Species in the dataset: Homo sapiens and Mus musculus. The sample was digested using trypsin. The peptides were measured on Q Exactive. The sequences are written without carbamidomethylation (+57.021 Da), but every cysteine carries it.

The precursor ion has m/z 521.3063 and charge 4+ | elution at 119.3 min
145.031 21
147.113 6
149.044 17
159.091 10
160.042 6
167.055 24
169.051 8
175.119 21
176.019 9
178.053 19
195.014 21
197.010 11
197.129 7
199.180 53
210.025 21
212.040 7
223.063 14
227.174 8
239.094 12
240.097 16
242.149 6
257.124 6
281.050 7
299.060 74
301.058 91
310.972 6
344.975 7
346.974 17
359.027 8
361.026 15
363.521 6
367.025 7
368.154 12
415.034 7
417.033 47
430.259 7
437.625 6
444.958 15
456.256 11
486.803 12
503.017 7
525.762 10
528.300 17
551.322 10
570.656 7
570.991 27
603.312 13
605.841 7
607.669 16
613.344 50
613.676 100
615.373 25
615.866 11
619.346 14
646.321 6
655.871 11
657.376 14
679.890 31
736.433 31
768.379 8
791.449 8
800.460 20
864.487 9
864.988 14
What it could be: {"LIQQQLEKELNTLRVTR": "99%"}
Mods: none
Formula: C90H160N28O28
Bond coverage: 10 of 16
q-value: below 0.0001
Measured neutral mass: 2081.196 Da
Labelled peaks: y1 = 175.119 | y7^2 = 430.259 | y8^2 = 486.803 | y9^2 = 551.322 | y10^2 = 615.373 | y11^2 = 679.890 | y12^2 = 736.433 | y13^2 = 800.460 | y14^2 = 864.487 | y15^3 = 619.346 | b2 = 227.174 | y13-H2O^2 = 791.449 | a2 = 199.180 | y14^2 M+1 = 864.988